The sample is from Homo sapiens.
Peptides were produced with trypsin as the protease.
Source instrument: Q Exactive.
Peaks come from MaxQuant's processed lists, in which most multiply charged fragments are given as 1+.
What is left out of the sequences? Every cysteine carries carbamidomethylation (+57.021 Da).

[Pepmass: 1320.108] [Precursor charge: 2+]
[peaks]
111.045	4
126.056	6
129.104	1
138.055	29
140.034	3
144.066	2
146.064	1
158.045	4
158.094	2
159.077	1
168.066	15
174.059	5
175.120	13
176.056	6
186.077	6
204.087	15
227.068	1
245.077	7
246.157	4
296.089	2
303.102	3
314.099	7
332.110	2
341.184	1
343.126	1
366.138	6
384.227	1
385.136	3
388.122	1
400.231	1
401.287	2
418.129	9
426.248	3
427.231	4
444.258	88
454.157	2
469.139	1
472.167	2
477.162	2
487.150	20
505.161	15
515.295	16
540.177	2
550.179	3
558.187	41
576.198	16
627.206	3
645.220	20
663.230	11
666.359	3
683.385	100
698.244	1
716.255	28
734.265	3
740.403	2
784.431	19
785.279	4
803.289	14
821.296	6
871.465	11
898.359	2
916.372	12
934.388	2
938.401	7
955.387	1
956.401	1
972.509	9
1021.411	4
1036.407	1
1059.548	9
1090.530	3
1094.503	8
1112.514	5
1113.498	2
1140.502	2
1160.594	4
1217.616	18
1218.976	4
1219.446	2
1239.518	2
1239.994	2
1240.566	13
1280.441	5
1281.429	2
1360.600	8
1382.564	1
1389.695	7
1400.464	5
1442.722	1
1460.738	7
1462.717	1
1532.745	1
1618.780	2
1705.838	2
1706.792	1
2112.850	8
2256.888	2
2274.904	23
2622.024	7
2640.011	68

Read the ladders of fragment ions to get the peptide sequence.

The precursor, m/z 1320.108 with charge state 2+, has neutral mass 2638.201 Da.

For the y series, read from the C-terminus and start from water plus a proton (19.018):
y1 175.120: +156.102 = R
y2 246.157: +71.037 = A
y4 444.258: +198.101 = possibly P + T
y5 515.295: +71.037 = A
y7 683.385: +168.090 = possibly A + P
y8 784.431: +101.046 = T
y9 871.465: +87.034 = S
y10 972.509: +101.044 = T
y11 1059.548: +87.039 = S
y12 1160.594: +101.046 = T
y13 1217.616: +57.022 = G
y15 1389.695: +172.079 = possibly A + T
y16 1460.738: +71.043 = A
y 1705.838: +245.100 = possibly M + N
Subtracting the last y ion from MH+: 933.37 = an unassigned stretch

Beginning at a proton (1.007), read the b ions from the N-terminus:
b1 174.059: +173.052 = M with the terminal +42.01
b2 303.102: +129.043 = E
b3 418.129: +115.027 = D
b4 505.161: +87.032 = S
b5 576.198: +71.037 = A
b6 663.230: +87.032 = S
b7 734.265: +71.035 = A
b8 821.296: +87.031 = S
b9 934.388: +113.092 = L/I
b10 1021.411: +87.023 = S

Joining the ladders at b 1021.411 and y 1460.738: 158.07 = possibly A + S, or G + T

Putting the steps together: (+42.01)-MEDSASASLS(158.07 Da)A(172.079 Da)GTSTST(168.090 Da)A(198.101 Da)AR. This is not a full sequence. Read L as L or I.

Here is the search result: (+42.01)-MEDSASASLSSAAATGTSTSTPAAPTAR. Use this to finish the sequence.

SA accounts for the 158.07 gap (calc. 158.069).
AT accounts for the 172.079 gap (calc. 172.085).
PA accounts for the 168.090 gap (calc. 168.090).
PT accounts for the 198.101 gap (calc. 198.100).
The whole peptide comes to 2638.203 Da, against 2638.201 measured.

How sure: 99%
Peak annotations: a1 at 146.064 | y1-NH3 at 158.094 | int(SA) at 159.077 | b1 at 174.059 | y1 at 175.120 | int(ED-H2O) at 227.068 | int(ED) at 245.077 | y2 at 246.157 | b2 at 303.102 | int(EDS-H2O) at 314.099 | int(EDS) at 332.110 | int(TPAA) at 341.184 | b3 at 418.129 | y4-H2O at 426.248 | y4-NH3 at 427.231 | y4 at 444.258 | b4-H2O at 487.150 | b4 at 505.161 | y5 at 515.295 | b5-H2O at 558.187 | b5 at 576.198 | b6-H2O at 645.220 | b6 at 663.230 | y7-NH3 at 666.359 | y7 at 683.385 | b7-H2O at 716.255 | b7 at 734.265 | y8 at 784.431 | b8-H2O at 803.289 | b8 at 821.296 | y9 at 871.465 | b9-H2O at 916.372 | b9 at 934.388 | y10 at 972.509 | b10 at 1021.411 | y11 at 1059.548 | y12 at 1160.594 | y13 at 1217.616 | y15 at 1389.695 | y16-H2O at 1442.722 | y16 at 1460.738 | y19 at 1705.838